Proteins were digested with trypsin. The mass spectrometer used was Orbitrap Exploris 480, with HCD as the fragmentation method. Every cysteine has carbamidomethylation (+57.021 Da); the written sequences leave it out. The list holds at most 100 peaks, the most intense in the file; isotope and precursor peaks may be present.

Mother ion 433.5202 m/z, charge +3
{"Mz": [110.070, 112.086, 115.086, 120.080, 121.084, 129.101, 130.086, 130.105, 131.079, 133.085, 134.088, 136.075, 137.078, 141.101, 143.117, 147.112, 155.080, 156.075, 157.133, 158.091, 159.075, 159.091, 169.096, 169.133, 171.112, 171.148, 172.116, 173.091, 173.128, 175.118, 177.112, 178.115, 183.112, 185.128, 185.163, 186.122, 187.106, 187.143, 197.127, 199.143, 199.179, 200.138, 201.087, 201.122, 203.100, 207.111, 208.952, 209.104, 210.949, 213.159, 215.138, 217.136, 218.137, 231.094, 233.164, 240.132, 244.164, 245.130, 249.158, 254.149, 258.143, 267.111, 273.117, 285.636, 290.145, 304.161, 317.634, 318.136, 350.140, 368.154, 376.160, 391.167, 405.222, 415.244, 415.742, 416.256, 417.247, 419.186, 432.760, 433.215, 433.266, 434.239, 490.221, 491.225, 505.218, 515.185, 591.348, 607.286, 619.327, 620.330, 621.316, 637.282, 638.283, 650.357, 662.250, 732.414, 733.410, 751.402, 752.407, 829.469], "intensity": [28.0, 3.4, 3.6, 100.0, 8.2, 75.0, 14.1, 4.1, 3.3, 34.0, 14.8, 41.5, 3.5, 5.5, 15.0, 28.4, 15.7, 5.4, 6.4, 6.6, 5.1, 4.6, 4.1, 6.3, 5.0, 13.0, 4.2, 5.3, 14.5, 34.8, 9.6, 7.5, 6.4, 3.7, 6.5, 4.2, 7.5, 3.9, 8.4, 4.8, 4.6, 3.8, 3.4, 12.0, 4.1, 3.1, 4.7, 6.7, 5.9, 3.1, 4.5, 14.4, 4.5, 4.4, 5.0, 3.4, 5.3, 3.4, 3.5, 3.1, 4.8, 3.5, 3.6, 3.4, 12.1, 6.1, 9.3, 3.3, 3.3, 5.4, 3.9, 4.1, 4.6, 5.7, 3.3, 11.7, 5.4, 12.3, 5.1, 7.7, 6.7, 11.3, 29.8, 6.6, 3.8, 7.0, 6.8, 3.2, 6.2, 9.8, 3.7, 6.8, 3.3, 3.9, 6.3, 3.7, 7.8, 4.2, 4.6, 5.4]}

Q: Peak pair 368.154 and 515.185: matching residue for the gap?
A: Between the peaks lies a gap of 147.031, matching methionine (M) with oxidation, for which the residue mass is 147.035.

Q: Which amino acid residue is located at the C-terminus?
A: Arginine, written R.

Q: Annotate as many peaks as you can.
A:
120.080: immonium F
175.118: y1+
490.221: y4+
110.070: immonium H
419.186: y3+
290.145: y2+
121.084: immonium F isotope
515.185: b4+
637.282: y5+
491.225: y4+ isotope
158.091: y1-NH3+
662.250: b5+
368.154: b3+
231.094: b2+
203.100: a2+
505.218: b8++
273.117: y2-NH3+
112.086: immonium R-NH3
350.140: b3-H2O+
638.283: y5+ isotope

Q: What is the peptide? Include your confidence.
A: TEHM[+15.9949]FFAEDR
Confidence: near certain, 99%

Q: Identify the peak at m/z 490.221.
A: m/z 490.221 is labelled y4+, which refers to the last 4 residues (AEDR), charge 1+.